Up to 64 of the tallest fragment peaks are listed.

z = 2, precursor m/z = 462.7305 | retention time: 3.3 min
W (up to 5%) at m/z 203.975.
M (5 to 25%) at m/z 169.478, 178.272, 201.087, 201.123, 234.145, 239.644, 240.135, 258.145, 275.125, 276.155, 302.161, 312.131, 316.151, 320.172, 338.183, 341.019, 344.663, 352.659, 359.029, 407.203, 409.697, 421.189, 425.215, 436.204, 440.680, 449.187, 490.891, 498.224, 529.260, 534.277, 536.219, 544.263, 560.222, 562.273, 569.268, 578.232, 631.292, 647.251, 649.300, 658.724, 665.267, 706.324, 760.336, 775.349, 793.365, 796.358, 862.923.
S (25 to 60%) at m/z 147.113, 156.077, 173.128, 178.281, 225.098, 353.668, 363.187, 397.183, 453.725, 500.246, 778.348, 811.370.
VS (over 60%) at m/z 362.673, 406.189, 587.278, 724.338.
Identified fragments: 147.113: y1; 276.155: y2; 363.187: y3; 500.246: y4; 587.278: y5; 724.338: y6; 362.673: y6++; 811.370: y7; 406.189: y7++; 201.123: b2; 338.183: b3; 425.215: b4; 562.273: b5; 649.300: b6; 778.348: b7; 258.145: y2-H2O; 569.268: y5-H2O; 706.324: y6-H2O; 353.668: y6-H2O++; 793.365: y7-H2O; 397.183: y7-H2O++; 320.172: b3-H2O; 407.203: b4-H2O; 544.263: b5-H2O; 631.292: b6-H2O; 316.151: b6-H2O++; 760.336: b7-H2O; 173.128: a2; 534.277: a5; 453.725: parent-H2O++; 225.098: int(SH); 312.131: int(SHS); 449.187: int(SHSH)
Interpretation: LSHSHSEK
Confidence: 99%
Modified residues: none; Molecular formula: C38H61N13O14; Explained intensity: 73%; Backbone bonds with an ion: 7 of 7; Precursor neutral mass: 923.446 Da; Termini: one end was not made by the enzyme

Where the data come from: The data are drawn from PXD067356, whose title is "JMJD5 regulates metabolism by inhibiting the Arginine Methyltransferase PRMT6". The study's record names Homo sapiens and Mus musculus. Sample conditions: genotype: JMJD5 catalytically dead mutant. The protease used was trypsin. MS instrument: Orbitrap Fusion Lumos | fragmentation: HCD.